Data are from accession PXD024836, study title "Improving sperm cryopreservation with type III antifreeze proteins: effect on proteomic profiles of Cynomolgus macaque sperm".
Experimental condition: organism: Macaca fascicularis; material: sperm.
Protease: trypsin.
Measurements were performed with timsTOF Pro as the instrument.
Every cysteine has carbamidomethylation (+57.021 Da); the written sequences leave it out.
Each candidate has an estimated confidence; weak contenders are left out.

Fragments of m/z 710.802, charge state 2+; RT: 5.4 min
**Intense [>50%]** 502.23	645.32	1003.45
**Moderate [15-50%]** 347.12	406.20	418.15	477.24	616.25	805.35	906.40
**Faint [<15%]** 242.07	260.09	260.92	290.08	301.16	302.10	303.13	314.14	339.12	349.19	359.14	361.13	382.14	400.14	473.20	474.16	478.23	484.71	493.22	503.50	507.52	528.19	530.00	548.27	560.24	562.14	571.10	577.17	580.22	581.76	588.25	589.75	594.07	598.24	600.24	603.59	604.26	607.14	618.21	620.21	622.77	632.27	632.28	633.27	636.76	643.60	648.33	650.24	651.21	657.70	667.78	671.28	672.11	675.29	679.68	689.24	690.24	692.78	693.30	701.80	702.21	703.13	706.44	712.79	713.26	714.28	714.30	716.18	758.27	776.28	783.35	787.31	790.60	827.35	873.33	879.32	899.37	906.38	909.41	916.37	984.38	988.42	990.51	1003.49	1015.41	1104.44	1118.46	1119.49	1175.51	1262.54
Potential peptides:
1) ASSGDPTCPAAGSSR (99%)
Modifications: only the fixed ones
Formula: C54H89N19O24S
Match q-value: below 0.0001
Neutral mass: 1419.589 Da
Peak identities:
406.20 → y4
477.24 → y5
548.27 → y6
645.32 → y7
805.35 → y8
906.40 → y9
1003.45 → y10
502.23 → y10^2
1175.51 → y12
588.25 → y12^2
1262.54 → y13
675.29 → y14^2
303.13 → b4
418.15 → b5
616.25 → b7
776.28 → b8
873.33 → b9
1015.41 → b11
493.22 → y10-H2O^2
622.77 → y13-H2O^2
400.14 → b5-H2O
598.24 → b7-H2O
758.27 → b8-H2O
701.80 → parent-H2O^2
242.07 → internal SGD-H2O
260.09 → internal SGD
347.12 → internal SSGD